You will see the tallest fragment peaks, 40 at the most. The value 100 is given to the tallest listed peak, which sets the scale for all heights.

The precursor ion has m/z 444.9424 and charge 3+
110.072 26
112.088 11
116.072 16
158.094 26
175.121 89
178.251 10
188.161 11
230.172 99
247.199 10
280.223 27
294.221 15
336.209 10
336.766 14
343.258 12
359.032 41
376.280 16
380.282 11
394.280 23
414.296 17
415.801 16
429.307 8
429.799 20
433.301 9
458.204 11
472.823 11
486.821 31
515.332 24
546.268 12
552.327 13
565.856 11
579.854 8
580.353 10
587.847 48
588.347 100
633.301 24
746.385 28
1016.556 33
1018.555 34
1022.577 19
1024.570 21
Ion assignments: immonium R-NH3 = 112.088, y1-NH3 = 158.094, y1 = 175.121, whole tag = 230.172, b1++ = 294.221, b3++ = 394.280, b4++ = 429.799, y4-NH3 = 458.204, b5++ = 486.821, b6++ = 515.332, y5 = 546.268, b7++ = 579.854, b7++ isotope = 580.353, y6 = 633.301, y7 = 746.385
Candidate: [TMT6plex]-K[TMT6plex]LSANGER (high)
Mods: a TMT 6/10/11-plex tag on the N-terminus and a TMT 6/10/11-plex tag on K1
Chemical formula: C51[13C]8H103N15[15N]2O17
Precursor mass error: +9.5 ppm
Matched intensity: 44%
From protein: Nuclease SbcCD subunit D (sbcD, B8FW37)
Residues: 69-76
Organism: Desulfitobacterium hafniense
Measured neutral mass: 1331.805 Da
Order taken from the database: none

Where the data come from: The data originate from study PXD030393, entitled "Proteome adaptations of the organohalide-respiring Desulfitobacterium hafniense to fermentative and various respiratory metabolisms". The biological source of the sample is Desulfitobacterium hafniense DCB-2. Experimental condition: strain: DCB-2; material: cells; extract: OFF-Gel peptide fraction; fraction: 12. Digestion: trypsin. Spectra were recorded on Orbitrap Fusion Lumos using HCD fragmentation.